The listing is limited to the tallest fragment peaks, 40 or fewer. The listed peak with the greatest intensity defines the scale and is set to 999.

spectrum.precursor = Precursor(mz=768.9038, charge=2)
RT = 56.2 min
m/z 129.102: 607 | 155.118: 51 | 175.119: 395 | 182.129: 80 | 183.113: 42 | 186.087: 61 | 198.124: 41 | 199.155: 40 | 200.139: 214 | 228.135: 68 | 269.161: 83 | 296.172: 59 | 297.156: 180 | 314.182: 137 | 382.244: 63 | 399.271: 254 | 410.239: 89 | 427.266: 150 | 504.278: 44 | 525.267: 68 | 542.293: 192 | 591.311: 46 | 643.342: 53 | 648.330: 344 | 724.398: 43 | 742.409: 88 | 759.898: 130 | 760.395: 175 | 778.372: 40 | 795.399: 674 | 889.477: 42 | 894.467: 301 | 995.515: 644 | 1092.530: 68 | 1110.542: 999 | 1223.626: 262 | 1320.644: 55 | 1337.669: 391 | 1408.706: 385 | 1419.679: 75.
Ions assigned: 175.119 y1; 504.278 y4; 591.311 y5; 648.330 y6; 795.399 y7; 894.467 y8; 995.515 y9; 1110.542 y10; 1223.626 y11; 1337.669 y12; 1408.706 y13; 200.139 b2; 314.182 b3; 427.266 b4; 542.293 b5; 643.342 b6; 742.409 b7; 889.477 b8; 778.372 y7-17; 1092.530 y10-18; 1320.644 y12-17; 182.129 b2-18; 183.113 b2-17; 296.172 b3-18; 297.156 b3-17; 410.239 b4-17; 525.267 b5-17; 724.398 b7-18; 399.271 a4; 759.898 precursor-18(2+); 760.395 precursor-17(2+); 186.087 internal AN; 228.135 internal NI
Possible sequences:
1) KANIDTVFGSTLDR | 0.99
Molecular formula: C66H109N19O23
Monoisotopic mass: 1535.7944 Da
Error: -0.9 ppm
Bond coverage: 11 of 13
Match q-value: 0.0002
Residues whose order the peaks leave open: T11-D13

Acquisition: The protein sample was treated with trypsin for digestion. MS instrument: Orbitrap Exploris 480 | fragmentation: HCD.